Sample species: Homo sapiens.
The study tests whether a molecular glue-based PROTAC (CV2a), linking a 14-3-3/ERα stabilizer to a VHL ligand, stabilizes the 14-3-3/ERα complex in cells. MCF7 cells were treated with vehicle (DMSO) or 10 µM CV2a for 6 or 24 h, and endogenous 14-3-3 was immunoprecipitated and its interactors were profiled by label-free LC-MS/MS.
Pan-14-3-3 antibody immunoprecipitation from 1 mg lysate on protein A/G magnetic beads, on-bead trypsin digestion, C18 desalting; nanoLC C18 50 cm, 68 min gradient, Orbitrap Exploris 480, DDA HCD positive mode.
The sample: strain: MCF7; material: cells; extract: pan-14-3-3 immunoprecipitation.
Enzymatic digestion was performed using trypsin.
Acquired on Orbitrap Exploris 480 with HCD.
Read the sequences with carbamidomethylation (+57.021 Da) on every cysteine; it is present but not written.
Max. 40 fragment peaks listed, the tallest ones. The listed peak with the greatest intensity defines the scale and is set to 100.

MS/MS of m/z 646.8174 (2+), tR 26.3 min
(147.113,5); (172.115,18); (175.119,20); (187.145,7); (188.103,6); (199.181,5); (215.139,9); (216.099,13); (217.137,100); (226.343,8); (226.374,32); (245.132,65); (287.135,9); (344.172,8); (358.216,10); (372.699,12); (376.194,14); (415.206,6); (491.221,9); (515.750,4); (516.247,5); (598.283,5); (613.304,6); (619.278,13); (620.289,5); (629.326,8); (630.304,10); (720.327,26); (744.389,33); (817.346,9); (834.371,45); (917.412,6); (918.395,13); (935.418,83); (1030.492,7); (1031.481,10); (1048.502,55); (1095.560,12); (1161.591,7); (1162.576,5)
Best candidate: MLLTNTQDNSR
Match probability: 99%
Modifications: none | Molecular formula: C51H89N17O20S | Calculated monoisotopic mass: 1291.6190 Da | Precursor mass error: +0.9 ppm | Matched intensity: 74% | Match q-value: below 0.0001 | From protein: Intermembrane lipid transfer protein VPS13D (VPS13D, Q5THJ4) | Organism: Homo sapiens | Measured neutral mass: 1291.620 Da | Stretches of unproven order: none
Marked peaks:
175.119	y1
187.145	LT-28 internal
188.103	TN-28 internal
215.139	LT internal
216.099	TN internal
217.137	a2
245.132	b2
358.216	b3
376.194	y3
491.221	y4
515.750	y9-18^2
516.247	y9-17^2
619.278	y5
720.327	y6
817.346	y7-17
834.371	y7
917.412	y8-18
918.395	y8-17
935.418	y8
1030.492	y9-18
1031.481	b9
1048.502	y9
1161.591	y10